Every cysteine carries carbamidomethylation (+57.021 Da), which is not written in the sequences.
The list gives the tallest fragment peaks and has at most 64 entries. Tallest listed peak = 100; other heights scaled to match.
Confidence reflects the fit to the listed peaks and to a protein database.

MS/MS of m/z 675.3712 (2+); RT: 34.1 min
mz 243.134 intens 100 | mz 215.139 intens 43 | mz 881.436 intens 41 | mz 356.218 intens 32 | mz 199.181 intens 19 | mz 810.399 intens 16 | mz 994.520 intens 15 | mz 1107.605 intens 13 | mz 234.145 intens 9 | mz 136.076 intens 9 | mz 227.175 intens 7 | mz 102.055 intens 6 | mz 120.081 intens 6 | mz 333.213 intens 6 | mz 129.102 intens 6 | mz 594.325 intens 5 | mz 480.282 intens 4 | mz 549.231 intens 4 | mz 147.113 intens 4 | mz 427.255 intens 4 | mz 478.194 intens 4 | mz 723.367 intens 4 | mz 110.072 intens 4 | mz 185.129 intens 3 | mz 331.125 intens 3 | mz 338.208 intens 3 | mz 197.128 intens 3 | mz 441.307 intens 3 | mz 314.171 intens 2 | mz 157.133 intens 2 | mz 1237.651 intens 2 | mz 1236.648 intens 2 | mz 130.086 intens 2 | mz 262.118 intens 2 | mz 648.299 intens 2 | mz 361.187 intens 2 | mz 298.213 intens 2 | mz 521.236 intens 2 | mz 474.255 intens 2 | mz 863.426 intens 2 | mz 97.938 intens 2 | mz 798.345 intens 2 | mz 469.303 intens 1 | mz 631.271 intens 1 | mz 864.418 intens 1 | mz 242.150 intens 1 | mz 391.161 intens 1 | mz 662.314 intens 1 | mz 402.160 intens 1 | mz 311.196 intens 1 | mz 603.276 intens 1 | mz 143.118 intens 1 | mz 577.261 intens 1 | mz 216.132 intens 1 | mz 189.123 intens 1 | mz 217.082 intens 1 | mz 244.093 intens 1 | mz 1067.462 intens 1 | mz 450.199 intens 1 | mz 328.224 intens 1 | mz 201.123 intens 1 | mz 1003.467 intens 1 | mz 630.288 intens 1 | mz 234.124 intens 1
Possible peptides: {"IELIASENFVSK": "confident, 99%"}
PTMs: none | Elemental formula: C61H100N14O20 | Calculated mass: 1348.7238 Da | Explained intensity: 89% | Bond coverage: 11 of 11 | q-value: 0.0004
Peaks accounted for:
m/z 102.055: imm E
m/z 120.081: imm F
m/z 129.102: y1-H2O
m/z 130.086: y1-NH3
m/z 147.113: y1
m/z 157.133: internal IA-CO
m/z 185.129: internal IA
m/z 199.181: internal LI-CO
m/z 215.139: a2
m/z 216.132: y2-H2O
m/z 217.082: internal SE
m/z 227.175: internal LI
m/z 234.124: internal NF-CO
m/z 234.145: y2
m/z 243.134: b2
m/z 244.093: internal EN
m/z 262.118: internal NF
m/z 298.213: internal LIA
m/z 328.224: a3
m/z 331.125: internal SEN
m/z 333.213: y3
m/z 338.208: b3-H2O
m/z 356.218: b3
m/z 361.187: internal NFV
m/z 391.161: internal ENF
m/z 402.160: internal ASEN
m/z 427.255: internal ELIA
m/z 441.307: a4
m/z 469.303: b4
m/z 478.194: internal SENF
m/z 480.282: y4
m/z 594.325: y5
m/z 723.367: y6
m/z 810.399: y7
m/z 863.426: y8-H2O
m/z 864.418: y8-NH3
m/z 881.436: y8
m/z 994.520: y9
m/z 1107.605: y10
m/z 1236.648: y11
m/z 1237.651: y11 13C

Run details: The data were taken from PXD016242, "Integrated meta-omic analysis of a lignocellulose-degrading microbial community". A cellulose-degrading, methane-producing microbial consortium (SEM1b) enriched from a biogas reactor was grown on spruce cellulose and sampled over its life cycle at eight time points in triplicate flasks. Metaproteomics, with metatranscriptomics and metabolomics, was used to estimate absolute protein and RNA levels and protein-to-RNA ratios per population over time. The peptides come from proteins digested with trypsin. The measurements used Q Exactive as the mass spectrometer and HCD for fragmentation.